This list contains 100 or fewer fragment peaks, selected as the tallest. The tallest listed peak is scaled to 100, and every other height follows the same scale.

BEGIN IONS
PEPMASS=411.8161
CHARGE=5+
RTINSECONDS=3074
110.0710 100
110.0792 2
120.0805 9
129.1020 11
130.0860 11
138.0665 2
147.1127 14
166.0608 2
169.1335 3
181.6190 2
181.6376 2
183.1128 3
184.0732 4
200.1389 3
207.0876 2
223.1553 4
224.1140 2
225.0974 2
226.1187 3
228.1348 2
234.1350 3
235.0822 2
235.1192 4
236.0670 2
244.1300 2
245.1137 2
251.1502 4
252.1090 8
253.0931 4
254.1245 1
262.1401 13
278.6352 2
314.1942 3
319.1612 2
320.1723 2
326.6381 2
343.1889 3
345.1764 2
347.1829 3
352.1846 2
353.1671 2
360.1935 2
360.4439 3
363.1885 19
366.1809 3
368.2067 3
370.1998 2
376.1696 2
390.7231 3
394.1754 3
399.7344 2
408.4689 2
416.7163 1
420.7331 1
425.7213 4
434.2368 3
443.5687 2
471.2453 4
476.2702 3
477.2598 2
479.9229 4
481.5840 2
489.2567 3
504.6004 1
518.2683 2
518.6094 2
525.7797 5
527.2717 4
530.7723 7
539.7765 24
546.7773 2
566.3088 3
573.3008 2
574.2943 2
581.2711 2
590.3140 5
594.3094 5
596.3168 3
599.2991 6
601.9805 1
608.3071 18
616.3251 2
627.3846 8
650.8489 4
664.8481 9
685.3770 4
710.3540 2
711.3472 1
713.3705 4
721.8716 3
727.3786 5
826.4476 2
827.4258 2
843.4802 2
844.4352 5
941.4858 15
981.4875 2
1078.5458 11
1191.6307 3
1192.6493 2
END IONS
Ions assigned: {"110.0710": "Imm-H", "120.0805": "Imm-F", "129.1020": "y1-H2O", "130.0860": "y1-NH3", "147.1127": "y1", "200.1389": "NI-CO internal", "223.1553": "HI-CO internal", "224.1140": "HN-CO internal", "225.0974": "DH-CO internal", "228.1348": "NI internal", "235.1192": "b2", "244.1300": "y2-H2O", "245.1137": "y2-NH3", "251.1502": "HI internal", "252.1090": "HN internal", "253.0931": "DH internal", "262.1401": "y2", "345.1764": "y3-H2O", "352.1846": "b6²⁺", "363.1885": "y3", "366.1809": "LDH internal", "368.2067": "PNR internal", "416.7163": "b7-H2O²⁺", "420.7331": "y7²⁺", "425.7213": "b7²⁺", "443.5687": "b11³⁺", "476.2702": "y4", "489.2567": "y8²⁺", "527.2717": "b13³⁺", "530.7723": "b9-H2O²⁺", "539.7765": "b9²⁺", "546.7773": "y9²⁺", "566.3088": "PNRPT internal", "590.3140": "y5", "594.3094": "y10-H2O²⁺", "599.2991": "b10-H2O²⁺", "608.3071": "b10²⁺", "664.8481": "b11²⁺", "710.3540": "y6-NH3", "711.3472": "PTFLDH internal", "713.3705": "PNRPTF internal", "727.3786": "y6", "1078.5458": "b9"}
Potential peptides: {"HPNRPTFLDHIHNITDK": "firm"}
PTMs: none | Molecular formula: C91H139N29O26 | Calculated mass: 2054.0446 Da | Precursor mass error: -0.2 ppm | Intensity explained: 69% | Cleavages seen: 12 of 16 | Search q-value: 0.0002 | Precursor neutral mass: 2054.044 Da

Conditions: Species sampled: Arabidopsis thaliana. Proteins were cut into peptides with trypsin. Instrument used: Orbitrap Fusion. Fragmentation used: HCD.